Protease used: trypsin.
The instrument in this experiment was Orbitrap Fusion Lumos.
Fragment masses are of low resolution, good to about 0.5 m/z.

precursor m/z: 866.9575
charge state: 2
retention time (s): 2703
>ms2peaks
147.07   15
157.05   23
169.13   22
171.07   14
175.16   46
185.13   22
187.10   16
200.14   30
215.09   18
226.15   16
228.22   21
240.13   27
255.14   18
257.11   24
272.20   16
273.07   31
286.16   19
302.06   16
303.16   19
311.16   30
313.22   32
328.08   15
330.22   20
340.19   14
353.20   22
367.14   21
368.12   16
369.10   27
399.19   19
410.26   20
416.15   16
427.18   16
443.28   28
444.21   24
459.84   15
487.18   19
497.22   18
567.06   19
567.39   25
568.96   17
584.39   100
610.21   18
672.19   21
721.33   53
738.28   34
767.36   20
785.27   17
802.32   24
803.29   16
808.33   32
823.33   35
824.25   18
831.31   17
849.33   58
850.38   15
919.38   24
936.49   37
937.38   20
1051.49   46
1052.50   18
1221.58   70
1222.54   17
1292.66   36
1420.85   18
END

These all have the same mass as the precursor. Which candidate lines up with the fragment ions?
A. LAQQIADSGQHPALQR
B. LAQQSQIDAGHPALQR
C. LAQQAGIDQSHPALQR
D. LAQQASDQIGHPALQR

The answer is C.

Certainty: near certain, 99%
Peak labels:
ion	m/z
y1	175.16
y2	303.16
y3	416.15
y4	487.18
y5	584.39
y6	721.33
y7	808.33
y8	936.49
y9	1051.49
y11	1221.58
y12	1292.66
y13	1420.85
b2	185.13
b3	313.22
y2-NH3	286.16
y3-NH3	399.19
a2 or y1-H2O	157.05
y8 isotope	937.38
y9 isotope	1052.50
y11 isotope	1222.54